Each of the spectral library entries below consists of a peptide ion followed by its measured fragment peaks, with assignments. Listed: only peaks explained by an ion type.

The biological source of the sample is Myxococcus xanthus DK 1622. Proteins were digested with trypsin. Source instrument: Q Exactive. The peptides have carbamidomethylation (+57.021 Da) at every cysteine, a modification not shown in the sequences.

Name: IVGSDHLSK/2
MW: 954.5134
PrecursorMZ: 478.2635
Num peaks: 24
72.082 21 Imm-V
84.082 2 Imm-K-NH3
86.097 100 Imm-L/I
110.072 4 Imm-H
129.103 3 y1-H2O
130.087 1 y1-NH3
147.113 2 y1
185.165 59 a2
213.160 11 b2
234.144 3 y2
251.150 3 HL internal
347.229 2 y3
372.187 3 y7++
397.147 8 GSDH internal
421.721 3 y8++
484.288 7 y4
581.307 1 y5-H2O
599.312 1 y5
609.301 4 b6
686.347 2 y6
725.358 4 y7-H2O
743.368 36 y7
824.423 1 y8-H2O
842.437 10 y8
Assignment confidence: 99%

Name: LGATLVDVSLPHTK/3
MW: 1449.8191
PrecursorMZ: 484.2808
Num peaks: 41
110.072 44 Imm-H
129.103 44 y1-H2O
130.087 8 y1-NH3
143.118 24 a2
147.113 13 y1
171.113 39 b2
173.092 7 AT internal
173.129 15 SL-CO internal
183.149 8 LP-CO internal
185.165 22 LV-CO internal
187.108 25 VS internal
187.144 28 TL-CO internal
197.129 12 TL-H2O internal
201.124 8 SL internal
211.145 8 LP internal
212.103 18 GAT-H2O internal
213.160 8 LV internal
215.103 10 VD internal
215.139 20 TL internal
230.113 24 GAT internal
235.119 56 PH internal
242.150 8 b3
248.162 13 y2
315.203 8 a4
325.187 31 b4-H2O
336.165 10 PHT internal
343.198 22 b4
385.216 11 y3
428.289 9 a5
438.273 10 b5-H2O
456.282 14 b5
464.262 19 y4-H2O
482.272 100 y4
546.305 9 y10-NH3++
595.356 13 y5
664.382 7 y6-H2O
670.376 10 b7
682.389 49 y6
781.455 17 y7
896.483 41 y8
995.547 21 y9
Assignment confidence: 99%

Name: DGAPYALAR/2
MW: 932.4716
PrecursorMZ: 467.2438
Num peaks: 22
70.066 100 Imm-P
86.097 57 Imm-L/I
88.040 2 a1
112.087 4 Imm-R-NH3
136.076 22 Imm-Y
141.102 4 AP-CO internal
145.061 5 a2
158.092 4 y1-NH3
169.097 2 AP internal
173.056 21 b2
175.119 32 y1
216.098 5 a3
233.129 10 PY-CO internal
244.094 3 b3
246.156 2 y2
261.123 3 PY internal
332.160 4 APY internal
345.700 15 y6++
359.240 3 y3
430.277 14 y4
593.343 15 y5
690.392 23 y6
Assignment confidence: 99%

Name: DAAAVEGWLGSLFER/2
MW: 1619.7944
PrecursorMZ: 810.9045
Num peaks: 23
120.081 30 Imm-F
159.092 7 Imm-W
171.113 9 AV internal
175.119 45 y1
187.071 46 b2
201.123 15 SL internal
229.118 17 VE internal
240.097 4 b3-H2O
242.150 7 AAV internal
258.108 100 b3
286.139 8 VEG internal
313.189 6 AAAV internal
329.146 85 b4
357.175 6 AVEG internal
428.216 19 b5
651.348 6 y5
708.366 61 y6
821.451 41 y7
1007.530 22 y8
1064.551 78 y9
1175.591 5 y10-H2O
1193.588 77 y10
1292.665 44 y11
Assignment confidence: 99%

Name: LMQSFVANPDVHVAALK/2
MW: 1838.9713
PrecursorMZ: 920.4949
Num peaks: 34
129.102 27 y1-H2O
130.087 7 y1-NH3
147.113 25 y1
198.088 15 QS-H2O internal
207.113 7 SF-CO internal
216.098 21 QS internal
217.137 43 a2
235.109 14 SF internal
245.132 22 b2
260.107 19 MQ internal
260.197 18 y2
331.233 10 y3
334.177 18 SFV internal
345.156 7 QSF-H2O internal
363.167 20 QSF internal
373.191 27 b3
402.270 24 y4
442.214 17 b4-H2O
449.216 6 PDVH internal
460.225 15 b4
501.341 11 y5
548.283 7 PDVHV internal
619.319 7 PDVHVA internal
638.398 35 y6
706.362 6 b6
737.463 24 y7
911.478 6 p-H2O++
949.548 100 y9
1063.590 50 y10
1134.627 94 y11
1233.701 54 y12
1339.638 6 b12
1380.761 25 y13
1467.790 35 y14
Assignment confidence: 99%

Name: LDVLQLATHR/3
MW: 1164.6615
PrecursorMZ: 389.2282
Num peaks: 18
84.045 4 Imm-Q-NH3
86.097 100 Imm-L/I
101.071 6 Imm-Q
110.072 16 Imm-H
175.119 13 y1
201.123 22 a2
229.118 6 b2
312.178 3 y2
328.186 4 b3
354.199 3 y6-H2O++
354.694 4 y6-NH3++
413.226 8 y3
419.749 2 y7++
484.263 13 y4
597.347 15 y5
708.377 3 y6-NH3
725.406 9 y6
838.493 4 y7
Assignment confidence: 99%